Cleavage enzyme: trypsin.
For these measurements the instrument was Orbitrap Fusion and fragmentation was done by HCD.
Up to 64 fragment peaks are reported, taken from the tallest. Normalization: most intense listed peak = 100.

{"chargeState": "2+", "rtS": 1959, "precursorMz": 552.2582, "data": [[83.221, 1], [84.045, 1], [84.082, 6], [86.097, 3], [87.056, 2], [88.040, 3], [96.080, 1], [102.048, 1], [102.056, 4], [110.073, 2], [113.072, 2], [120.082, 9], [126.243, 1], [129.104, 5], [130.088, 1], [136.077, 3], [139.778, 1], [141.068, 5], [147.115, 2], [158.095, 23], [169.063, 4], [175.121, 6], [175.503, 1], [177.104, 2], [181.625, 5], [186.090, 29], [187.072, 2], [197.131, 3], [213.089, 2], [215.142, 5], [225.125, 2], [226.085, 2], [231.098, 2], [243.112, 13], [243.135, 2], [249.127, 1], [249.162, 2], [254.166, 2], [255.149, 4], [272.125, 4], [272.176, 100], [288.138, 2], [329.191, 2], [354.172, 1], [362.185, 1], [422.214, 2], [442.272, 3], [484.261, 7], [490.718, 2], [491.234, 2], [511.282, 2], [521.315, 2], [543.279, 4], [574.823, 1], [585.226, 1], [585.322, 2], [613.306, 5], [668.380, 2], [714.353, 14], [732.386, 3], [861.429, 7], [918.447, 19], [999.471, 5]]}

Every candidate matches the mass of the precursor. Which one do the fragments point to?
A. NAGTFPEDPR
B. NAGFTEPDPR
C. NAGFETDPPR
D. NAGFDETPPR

Result: B, NAGFTEPDPR. The b and y ions that match come to 7 for A, 9 for B, 7 for C and 6 for D.

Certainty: confident, 99%
Marked peaks: 175.12 (y1) | 272.18 (y2) | 484.26 (y4) | 613.31 (y5) | 714.35 (y6) | 861.43 (y7) | 918.45 (y8) | 186.09 (b2) | 243.11 (b3) | 491.23 (b5) | 254.17 (y2-H2O) | 255.15 (y2-NH3) | 422.21 (y7-H2O²⁺) | 169.06 (b2-NH3) | 226.09 (b3-NH3) | 87.06 (a1) | 158.10 (a2) | 213.09 (internal PD) | 249.13 (internal FT) | 84.05 (immonium E-H2O) | 88.04 (immonium D) | 102.06 (immonium E) | 120.08 (immonium F)